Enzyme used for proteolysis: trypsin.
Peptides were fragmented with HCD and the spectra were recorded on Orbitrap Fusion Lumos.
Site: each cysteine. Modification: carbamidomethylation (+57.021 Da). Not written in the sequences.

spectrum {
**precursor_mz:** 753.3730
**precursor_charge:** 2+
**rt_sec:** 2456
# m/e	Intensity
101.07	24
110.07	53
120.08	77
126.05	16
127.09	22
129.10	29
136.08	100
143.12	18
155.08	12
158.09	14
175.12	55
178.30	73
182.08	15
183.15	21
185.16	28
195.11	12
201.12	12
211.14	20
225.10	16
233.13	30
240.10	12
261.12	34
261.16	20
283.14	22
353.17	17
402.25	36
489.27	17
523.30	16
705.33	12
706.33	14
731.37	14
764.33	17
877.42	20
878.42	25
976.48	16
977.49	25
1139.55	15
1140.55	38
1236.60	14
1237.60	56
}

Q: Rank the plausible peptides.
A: TAPPYVINWSSDR
Confidence: 99%

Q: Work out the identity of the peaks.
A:
immonium Y: 136.08
b2-H2O: 155.08
y1-NH3: 158.09
y1: 175.12
y6: 764.33
y7: 877.42
y8: 976.48
y9: 1139.55
y10: 1236.60

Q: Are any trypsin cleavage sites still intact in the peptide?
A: There are none.

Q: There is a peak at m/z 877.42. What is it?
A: m/z 877.42 is labelled y7, which refers to the last 7 residues (INWSSDR), charge 1+.

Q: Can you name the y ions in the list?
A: y1, y6, y7, y8, y9 and y10.

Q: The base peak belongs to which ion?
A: The signal at m/z 136.08 corresponds to immonium Y, namely the immonium ion of tyrosine.